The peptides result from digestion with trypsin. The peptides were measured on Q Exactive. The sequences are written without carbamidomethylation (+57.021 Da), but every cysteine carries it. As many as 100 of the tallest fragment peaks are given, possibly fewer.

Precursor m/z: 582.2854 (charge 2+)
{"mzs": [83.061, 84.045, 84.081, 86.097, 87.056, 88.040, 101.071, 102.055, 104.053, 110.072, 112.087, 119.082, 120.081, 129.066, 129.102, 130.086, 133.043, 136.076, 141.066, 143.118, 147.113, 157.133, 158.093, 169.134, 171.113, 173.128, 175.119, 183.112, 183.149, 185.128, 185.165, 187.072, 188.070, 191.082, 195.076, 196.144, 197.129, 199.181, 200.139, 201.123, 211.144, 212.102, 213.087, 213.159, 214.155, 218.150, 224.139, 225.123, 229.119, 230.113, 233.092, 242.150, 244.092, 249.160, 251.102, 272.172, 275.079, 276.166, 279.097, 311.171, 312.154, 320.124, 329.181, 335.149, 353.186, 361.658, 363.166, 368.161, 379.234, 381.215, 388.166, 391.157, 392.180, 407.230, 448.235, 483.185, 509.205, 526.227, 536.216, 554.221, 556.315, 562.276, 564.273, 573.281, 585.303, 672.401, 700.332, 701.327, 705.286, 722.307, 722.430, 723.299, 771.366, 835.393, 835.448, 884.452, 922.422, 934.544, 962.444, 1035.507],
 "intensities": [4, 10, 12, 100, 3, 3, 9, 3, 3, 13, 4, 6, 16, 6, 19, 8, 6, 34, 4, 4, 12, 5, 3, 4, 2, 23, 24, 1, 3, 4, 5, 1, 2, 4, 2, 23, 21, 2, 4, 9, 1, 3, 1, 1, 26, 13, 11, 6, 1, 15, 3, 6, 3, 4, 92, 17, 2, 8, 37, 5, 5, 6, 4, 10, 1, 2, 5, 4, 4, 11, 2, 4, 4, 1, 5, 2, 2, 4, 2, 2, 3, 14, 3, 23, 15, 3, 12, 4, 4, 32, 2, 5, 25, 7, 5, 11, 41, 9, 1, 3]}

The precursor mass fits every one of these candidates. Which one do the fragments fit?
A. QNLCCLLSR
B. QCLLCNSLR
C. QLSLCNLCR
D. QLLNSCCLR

Best fit: C
Ion types: b and y; matched: 2 for A, 2 for B, 11 for C and 6 for D.

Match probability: 99%
Peak labels: immonium L/I = 86.097, y(7) = 922.422, y(5) = 722.307, a(2) = 214.155, y(1) = 175.119, parent-H2O(2+) = 573.281, y(4) = 562.276, b(2)-H2O = 224.139, y(2) = 335.149, immonium Q-NH3 = 84.045, a(1) = 101.071, y(6) = 835.393, b(2) = 242.150, b(2)-NH3 = 225.123, immonium C(cam) = 133.043, y(3) = 448.235, b(3)-H2O = 311.171, b(3)-NH3 = 312.154, immonium R-NH3 = 112.087, b(3) = 329.181, y(5)-NH3 = 705.286, y(8) = 1035.507, y(1)-NH3 = 158.093, immonium N = 87.056, internal LCN = 388.166, y(5)(2+) = 361.658